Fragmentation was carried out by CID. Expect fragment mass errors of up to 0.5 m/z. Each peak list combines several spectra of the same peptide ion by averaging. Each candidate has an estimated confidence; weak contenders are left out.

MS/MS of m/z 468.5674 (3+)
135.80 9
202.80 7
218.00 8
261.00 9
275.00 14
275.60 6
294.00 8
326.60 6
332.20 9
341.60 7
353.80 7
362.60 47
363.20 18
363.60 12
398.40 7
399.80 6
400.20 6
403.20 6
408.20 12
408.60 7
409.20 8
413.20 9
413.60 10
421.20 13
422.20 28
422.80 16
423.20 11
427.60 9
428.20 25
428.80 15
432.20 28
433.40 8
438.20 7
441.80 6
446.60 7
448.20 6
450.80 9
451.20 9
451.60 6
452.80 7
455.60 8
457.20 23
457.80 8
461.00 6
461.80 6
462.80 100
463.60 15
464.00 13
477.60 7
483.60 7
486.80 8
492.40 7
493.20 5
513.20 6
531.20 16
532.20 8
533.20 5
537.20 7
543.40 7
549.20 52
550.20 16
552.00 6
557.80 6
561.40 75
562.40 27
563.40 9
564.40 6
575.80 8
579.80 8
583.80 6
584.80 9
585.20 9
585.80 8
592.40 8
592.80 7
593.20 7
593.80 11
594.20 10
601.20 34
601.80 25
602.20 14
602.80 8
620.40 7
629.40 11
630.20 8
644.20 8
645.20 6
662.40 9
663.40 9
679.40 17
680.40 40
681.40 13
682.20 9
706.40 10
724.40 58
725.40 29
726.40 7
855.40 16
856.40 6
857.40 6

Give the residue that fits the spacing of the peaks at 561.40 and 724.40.
Between the peaks lies a gap of 163.00, matching tyrosine (Y), for which the residue mass is 163.06.

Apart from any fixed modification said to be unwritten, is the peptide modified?
No reportable modification.

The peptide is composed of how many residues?
Number of residues: 12.

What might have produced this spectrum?
TTFAQMYETIAK
Confidence: 0.99

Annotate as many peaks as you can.
218.00,y2
362.60,y6++
403.20,b4-H2O
421.20,b4
422.20,b7++
428.20,y7++
432.20,y4
433.40,y4 M+1
462.80,prec-H2O+++
492.40,y8++
531.20,b5-H2O
549.20,b5
550.20,b5 M+1
561.40,y5
562.40,y5 M+1
593.80,b10++
601.20,y10++
629.40,b11++
680.40,b6
681.40,b6 M+1
724.40,y6
725.40,y6 M+1
855.40,y7
856.40,y7 M+1

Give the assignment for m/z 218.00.
Ion y2 is the peak at m/z 218.00: the last 2 residues (AK), charge 1+.

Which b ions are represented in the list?
b4, b5, b6, b7, b10 and b11.

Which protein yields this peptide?
Apolipoprotein A-Ia (apoa1a, O42363), residues 247 to 258.

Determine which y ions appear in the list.
y2, y4, y5, y6, y7, y8 and y10.